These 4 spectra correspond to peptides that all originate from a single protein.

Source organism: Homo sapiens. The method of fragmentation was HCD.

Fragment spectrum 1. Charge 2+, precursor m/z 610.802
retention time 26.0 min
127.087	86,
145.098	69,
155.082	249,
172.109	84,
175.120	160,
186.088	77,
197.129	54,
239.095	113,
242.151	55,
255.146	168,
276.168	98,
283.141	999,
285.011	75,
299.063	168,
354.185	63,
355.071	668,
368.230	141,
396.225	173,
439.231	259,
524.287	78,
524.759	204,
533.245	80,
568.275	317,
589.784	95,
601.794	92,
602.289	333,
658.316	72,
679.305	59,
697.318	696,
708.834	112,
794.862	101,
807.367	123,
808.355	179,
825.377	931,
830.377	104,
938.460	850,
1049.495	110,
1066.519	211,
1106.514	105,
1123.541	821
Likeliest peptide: PGQLQEEYTR (very high, 99%)
Ion assignments: 283.141: b(3), 825.377: y(6), 938.460: y(7), 1123.541: y(9), 697.318: y(5), 602.289: p-NH3^2, 568.275: y(4), 439.231: y(3), 155.082: b(2), 1066.519: y(8), 524.759: y(8)-H2O^2, 808.355: y(6)-NH3, 396.225: b(4), 255.146: a(3), 175.120: y(1), 368.230: a(4), 807.367: y(6)-H2O, 1049.495: y(8)-NH3, 1106.514: y(9)-NH3, 276.168: y(2), 601.794: p-H2O^2, 127.087: a(2), 524.287: b(5), 186.088: internal-GQ, 679.305: y(5)-H2O, 242.151: internal-QL

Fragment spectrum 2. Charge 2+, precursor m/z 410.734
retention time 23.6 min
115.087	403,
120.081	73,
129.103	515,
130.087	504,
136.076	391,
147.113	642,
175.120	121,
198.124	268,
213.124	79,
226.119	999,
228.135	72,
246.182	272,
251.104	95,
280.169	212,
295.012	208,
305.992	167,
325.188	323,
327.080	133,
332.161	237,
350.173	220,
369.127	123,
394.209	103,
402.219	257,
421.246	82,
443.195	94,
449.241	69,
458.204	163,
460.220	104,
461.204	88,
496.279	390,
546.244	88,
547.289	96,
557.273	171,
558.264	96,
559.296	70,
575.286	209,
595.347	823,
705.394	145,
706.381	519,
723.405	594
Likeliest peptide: PQVSYVK (very high, 99%)
Ion assignments: 226.119: b(2), 595.347: y(5), 147.113: y(1), 723.405: y(6), 706.381: y(6)-NH3, 129.103: y(1)-H2O, 130.087: y(1)-NH3, 136.076: immonium Y, 496.279: y(4), 325.188: b(3), 246.182: y(2), 198.124: a(2), 402.219: p-NH3^2, 332.161: internal-VSY-H2O, 350.173: internal-VSY, 575.286: b(5), 557.273: b(5)-H2O, 705.394: y(6)-H2O, 394.209: b(4)-H2O, 547.289: a(5), 251.104: internal-SY, 228.135: internal-QV, 449.241: internal-VSYV

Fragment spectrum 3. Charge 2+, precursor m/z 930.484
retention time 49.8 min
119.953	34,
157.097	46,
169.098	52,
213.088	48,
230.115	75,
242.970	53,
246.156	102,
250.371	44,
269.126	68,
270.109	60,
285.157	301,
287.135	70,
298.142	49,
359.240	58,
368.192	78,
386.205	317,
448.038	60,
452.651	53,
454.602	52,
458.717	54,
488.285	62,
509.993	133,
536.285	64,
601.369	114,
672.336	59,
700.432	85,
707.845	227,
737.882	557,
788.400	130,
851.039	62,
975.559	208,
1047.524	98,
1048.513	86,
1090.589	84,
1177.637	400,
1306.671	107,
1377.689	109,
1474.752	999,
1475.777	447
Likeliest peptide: VGQTPAESDFQVLEIAR (very high, 99%)
Ion assignments: 1474.752: y(13), 737.882: y(13)^2, 1177.637: y(10), 386.205: b(4), 285.157: b(3), 975.559: y(8), 788.400: y(14)^2, 601.369: y(5), 1377.689: y(12), 1306.671: y(11), 246.156: y(2), 700.432: y(6), 1090.589: y(9), 368.192: b(4)-H2O, 230.115: internal-QT, 287.135: internal-GQT, 269.126: internal-GQT-H2O, 536.285: b(6)-H2O, 488.285: y(4), 359.240: y(3), 169.098: internal-PA, 298.142: internal-PAE, 157.097: b(2)

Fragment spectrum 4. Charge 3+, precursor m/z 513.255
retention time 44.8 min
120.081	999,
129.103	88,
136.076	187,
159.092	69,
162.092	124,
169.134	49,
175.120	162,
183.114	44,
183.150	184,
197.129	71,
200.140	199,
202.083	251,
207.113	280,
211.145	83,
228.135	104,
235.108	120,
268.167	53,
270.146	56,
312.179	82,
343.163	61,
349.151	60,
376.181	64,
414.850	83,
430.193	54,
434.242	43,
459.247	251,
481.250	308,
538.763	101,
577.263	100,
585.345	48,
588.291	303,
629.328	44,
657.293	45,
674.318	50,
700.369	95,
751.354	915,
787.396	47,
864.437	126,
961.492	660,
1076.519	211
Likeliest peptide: FSNIDPIYEFHR (very high, 99%)
Ion assignments: 120.081: immonium F, 751.354: y(5), 961.492: y(7), 481.250: y(7)^2, 588.291: y(4), 207.113: a(2), 202.083: internal-SN, 459.247: y(3), 1076.519: y(8), 200.140: internal-NI-CO, 136.076: immonium Y, 183.150: internal-PI-CO, 175.120: y(1), 864.437: y(6), 235.108: b(2), 228.135: internal-NI, 538.763: y(8)^2, 577.263: b(5), 211.145: internal-PI, 312.179: y(2), 376.181: y(5)^2, 343.163: internal-NID, 349.151: b(3), 430.193: internal-SNID, 674.318: b(6), 787.396: b(7), 657.293: b(6)-NH3

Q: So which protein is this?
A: FERM, ARHGEF and pleckstrin domain-containing protein 2 (FARP2, O94887).

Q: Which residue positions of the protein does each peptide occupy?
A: PGQLQEEYTR (128-137), VGQTPAESDFQVLEIAR (208-224), PQVSYVK (432-438), FSNIDPIYEFHR (580-591).

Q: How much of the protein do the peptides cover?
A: 46 of its 1054 residues (4%).